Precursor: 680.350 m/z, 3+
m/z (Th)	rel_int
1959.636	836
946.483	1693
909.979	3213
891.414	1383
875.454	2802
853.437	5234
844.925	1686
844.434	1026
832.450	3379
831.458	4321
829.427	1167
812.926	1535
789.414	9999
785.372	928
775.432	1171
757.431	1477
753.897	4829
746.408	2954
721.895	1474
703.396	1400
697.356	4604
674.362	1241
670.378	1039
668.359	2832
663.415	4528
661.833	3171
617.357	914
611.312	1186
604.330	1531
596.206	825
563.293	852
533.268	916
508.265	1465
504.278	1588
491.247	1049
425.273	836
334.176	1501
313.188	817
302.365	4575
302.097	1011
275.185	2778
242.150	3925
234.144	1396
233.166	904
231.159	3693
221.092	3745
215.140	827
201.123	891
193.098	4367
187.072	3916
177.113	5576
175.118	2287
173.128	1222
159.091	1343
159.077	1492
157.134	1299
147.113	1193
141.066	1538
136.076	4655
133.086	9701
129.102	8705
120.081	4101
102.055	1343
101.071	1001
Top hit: GYLQALATKM[Oxidation]AEELESLR [fairly confident]
Molecular formula: C88H147N23O30S; Monoisotopic mass: 2038.0405 Da; Protein: Serine/threonine-protein kinase MRCK gamma (CDC42BPG, Q6DT37); Location: 696-713
Peak identities: 175.118 [y1], 504.278 [y4], 617.357 [y5], 746.408 [y6], 875.454 [y7], 946.483 [y8], 611.312 [y10 2+], 661.833 [y11 2+], 697.356 [y12 2+], 753.897 [y13 2+], 789.414 [y14 2+], 853.437 [y15 2+], 909.979 [y16 2+], 221.092 [b2], 334.176 [b3], 533.268 [b5], 721.895 [y13-CH4SO 2+], 844.434 [y15-H2O 2+], 844.925 [y15-NH3 2+], 193.098 [a2], 674.362 [precursor-H2O 3+], 313.188 [internal-LQA], 101.071 [Imm-Q], 102.055 [Imm-E], 136.076 [Imm-Y]

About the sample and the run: Species sampled: Homo sapiens. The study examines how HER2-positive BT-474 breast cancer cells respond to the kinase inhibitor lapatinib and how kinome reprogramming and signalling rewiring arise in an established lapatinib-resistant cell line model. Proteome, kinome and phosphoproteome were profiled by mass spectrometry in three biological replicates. Recorded for this sample: material: cultured breast cancer cells. Enzyme used for proteolysis: trypsin. Fragmentation = HCD.